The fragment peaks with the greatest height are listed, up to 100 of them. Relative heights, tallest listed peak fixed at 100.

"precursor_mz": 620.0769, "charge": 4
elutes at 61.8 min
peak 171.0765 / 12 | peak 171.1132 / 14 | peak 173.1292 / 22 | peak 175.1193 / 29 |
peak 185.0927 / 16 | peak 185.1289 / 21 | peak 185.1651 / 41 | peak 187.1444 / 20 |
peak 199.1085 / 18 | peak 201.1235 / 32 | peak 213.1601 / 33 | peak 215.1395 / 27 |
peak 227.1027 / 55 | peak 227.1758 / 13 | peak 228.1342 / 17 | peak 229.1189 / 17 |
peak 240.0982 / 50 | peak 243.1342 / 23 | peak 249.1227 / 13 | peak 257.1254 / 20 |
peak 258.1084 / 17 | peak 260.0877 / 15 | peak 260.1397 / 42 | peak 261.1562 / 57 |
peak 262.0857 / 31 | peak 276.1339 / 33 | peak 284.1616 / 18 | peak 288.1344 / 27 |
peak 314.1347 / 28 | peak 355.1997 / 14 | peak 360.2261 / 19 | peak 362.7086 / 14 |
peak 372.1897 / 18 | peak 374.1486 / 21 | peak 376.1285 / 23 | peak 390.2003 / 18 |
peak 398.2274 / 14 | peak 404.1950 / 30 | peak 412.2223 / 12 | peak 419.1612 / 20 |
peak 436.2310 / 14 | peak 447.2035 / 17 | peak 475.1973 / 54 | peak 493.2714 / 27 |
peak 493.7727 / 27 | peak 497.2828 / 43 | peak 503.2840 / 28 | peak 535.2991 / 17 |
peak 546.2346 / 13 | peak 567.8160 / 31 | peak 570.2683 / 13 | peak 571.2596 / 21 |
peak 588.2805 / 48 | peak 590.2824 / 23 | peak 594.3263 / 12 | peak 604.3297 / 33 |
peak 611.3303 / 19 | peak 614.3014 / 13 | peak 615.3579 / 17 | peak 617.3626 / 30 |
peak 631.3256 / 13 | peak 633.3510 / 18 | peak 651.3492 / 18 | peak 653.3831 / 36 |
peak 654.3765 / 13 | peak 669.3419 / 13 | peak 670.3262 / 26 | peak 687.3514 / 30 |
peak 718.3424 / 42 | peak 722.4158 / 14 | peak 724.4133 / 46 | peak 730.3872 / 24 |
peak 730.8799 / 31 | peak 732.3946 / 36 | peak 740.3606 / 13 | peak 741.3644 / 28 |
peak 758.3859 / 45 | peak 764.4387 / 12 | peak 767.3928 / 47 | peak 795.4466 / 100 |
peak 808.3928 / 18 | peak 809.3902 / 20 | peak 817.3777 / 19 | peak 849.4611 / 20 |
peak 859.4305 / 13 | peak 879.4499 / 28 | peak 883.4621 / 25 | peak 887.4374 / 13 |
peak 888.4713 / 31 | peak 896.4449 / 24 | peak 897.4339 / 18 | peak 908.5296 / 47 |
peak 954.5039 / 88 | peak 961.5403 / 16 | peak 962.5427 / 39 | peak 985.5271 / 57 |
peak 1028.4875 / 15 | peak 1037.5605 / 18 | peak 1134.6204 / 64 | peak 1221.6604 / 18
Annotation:
| m/z | ion |
|---|---|
| 261.1562 | y_2 +NK |
| 360.2261 | y_3 +V |
| 497.2828 | y_4 +H |
| 724.4133 | y_7 +AGV |
| 362.7086 | y_7++ |
| 795.4466 | y_8 +A |
| 398.2274 | y_8++ |
| 908.5296 | y_9 +I |
| 1134.6204 | y_11 +PE |
| 567.8160 | y_11++ |
| 1221.6604 | y_12 +S |
| 611.3303 | y_12++ |
| 262.0857 | b_2 +TC[+57.0215] |
| 376.1285 | b_3 +N |
| 475.1973 | b_4 +V |
| 588.2805 | b_5 +L |
| 687.3514 | b_6 +V |
| 758.3859 | b_7 +A |
| 730.3872 | y_14-H2O++ |
| 730.8799 | y_14-NH3++ |
| 570.2683 | b_5-H2O |
| 571.2596 | b_5-NH3 |
| 669.3419 | b_6-H2O |
| 670.3262 | b_6-NH3 |
| 741.3644 | b_7-NH3 |
| 447.2035 | a_4 |
| 228.1342 | int AGV |
| 314.1347 | int SPE |
| 374.1486 | int C[+57.0215]NV |
Rank 1: TC[+57.0215]NVLVALEQQSPEIAAGVHVNK - high
Modified residues: carbamidomethylation on C2
Elemental formula: C106H177N31O35S
Calculated mass: 2476.2744 Da
Backbone bonds with an ion: 14 of 22
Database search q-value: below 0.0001
Measured neutral mass: 2476.278 Da
Residues whose order the peaks leave open: T1-C2, L8-Q11, P13-E14, A17-V19, N22-K23

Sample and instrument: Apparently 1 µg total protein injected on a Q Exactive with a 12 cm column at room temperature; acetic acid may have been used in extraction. Peptides were produced with trypsin as the protease. The fragments were produced by HCD.